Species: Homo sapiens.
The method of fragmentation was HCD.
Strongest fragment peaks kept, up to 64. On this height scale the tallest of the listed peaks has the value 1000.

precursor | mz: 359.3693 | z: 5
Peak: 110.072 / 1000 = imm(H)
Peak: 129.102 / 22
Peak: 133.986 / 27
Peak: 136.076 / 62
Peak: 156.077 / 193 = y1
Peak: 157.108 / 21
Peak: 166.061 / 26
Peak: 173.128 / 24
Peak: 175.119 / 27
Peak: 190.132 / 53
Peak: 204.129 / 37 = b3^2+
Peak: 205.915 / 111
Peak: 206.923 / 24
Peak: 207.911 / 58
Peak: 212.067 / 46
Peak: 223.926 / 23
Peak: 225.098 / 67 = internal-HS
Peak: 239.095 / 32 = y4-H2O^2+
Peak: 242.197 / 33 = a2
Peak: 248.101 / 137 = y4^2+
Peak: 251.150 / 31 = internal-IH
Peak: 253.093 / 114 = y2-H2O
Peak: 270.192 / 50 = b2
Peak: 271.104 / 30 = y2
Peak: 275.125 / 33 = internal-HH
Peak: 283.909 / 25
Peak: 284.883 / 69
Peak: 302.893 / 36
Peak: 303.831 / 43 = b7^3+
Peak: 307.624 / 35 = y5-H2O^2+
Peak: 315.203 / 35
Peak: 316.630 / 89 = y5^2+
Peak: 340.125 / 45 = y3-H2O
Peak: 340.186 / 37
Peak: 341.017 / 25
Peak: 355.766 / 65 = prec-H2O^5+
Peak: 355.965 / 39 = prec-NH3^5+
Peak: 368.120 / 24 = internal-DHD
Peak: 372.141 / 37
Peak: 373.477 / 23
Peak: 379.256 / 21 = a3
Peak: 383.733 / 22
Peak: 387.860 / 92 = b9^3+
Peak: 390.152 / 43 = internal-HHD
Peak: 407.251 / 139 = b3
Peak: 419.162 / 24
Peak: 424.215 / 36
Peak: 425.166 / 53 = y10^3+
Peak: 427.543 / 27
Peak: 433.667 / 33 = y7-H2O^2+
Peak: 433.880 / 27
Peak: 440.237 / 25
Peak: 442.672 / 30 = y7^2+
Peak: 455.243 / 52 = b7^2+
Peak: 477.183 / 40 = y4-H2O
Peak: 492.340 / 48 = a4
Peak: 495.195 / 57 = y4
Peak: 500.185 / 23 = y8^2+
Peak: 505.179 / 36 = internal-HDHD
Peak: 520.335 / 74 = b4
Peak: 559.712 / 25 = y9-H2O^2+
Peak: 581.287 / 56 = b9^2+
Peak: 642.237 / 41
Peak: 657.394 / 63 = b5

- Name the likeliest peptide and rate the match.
  RIHIHHDHDHHSDH
Chance of being right: 0.99

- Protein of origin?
  Zinc transporter ZIP6 (SLC39A6, Q13433), residues 89 to 102.